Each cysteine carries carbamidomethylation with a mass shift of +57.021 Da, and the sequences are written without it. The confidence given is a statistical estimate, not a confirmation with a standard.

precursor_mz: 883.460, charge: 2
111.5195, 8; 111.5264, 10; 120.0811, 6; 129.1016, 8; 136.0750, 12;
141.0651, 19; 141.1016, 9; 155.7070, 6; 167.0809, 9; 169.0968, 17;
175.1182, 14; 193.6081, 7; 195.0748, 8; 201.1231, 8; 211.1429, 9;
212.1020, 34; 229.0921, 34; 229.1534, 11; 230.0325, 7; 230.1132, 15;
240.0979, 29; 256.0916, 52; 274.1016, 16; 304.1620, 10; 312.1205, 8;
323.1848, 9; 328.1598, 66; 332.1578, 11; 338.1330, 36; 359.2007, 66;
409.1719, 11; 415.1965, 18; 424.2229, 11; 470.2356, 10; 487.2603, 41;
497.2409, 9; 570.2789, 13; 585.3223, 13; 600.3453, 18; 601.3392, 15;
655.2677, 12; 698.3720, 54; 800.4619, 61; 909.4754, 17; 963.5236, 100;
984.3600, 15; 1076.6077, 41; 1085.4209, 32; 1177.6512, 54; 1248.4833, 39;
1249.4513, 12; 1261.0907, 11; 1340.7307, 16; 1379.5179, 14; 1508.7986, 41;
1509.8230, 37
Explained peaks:
y1+	175.1182
y3+	359.2007
y4+	487.2603
y5+	600.3453
y7+	800.4619
y8+	963.5236
y9+	1076.6077
y10+	1177.6512
y11+	1340.7307
y13+	1508.7986
y4-NH3+	470.2356
b2-H2O+	240.0979
b3-NH3+	338.1330
b4-NH3+	409.1719
a2+	230.1132
internal PA-CO	141.1016
internal PA	169.0968
internal SL	201.1231
internal PAY	332.1578
immonium Y	136.0750
Sequence: QEPAYTLYSLIQPSR [99%]
PTMs: none
Formula: C80H124N20O25
Calculated monoisotopic mass: 1764.9046 Da
Matched intensity: 48%
Backbone bonds with an ion: 10 of 14
Protein match: Natural killer cell receptor 2B4 (CD244, Q9BZW8)
Protein positions: 310-324
Neutral mass: 1764.905 Da
Order not shown by the fragments: Q1-E2, P3-A4, S9-L10, P13-S14

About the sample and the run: The sample under study is from Homo sapiens. Fragmented using HCD.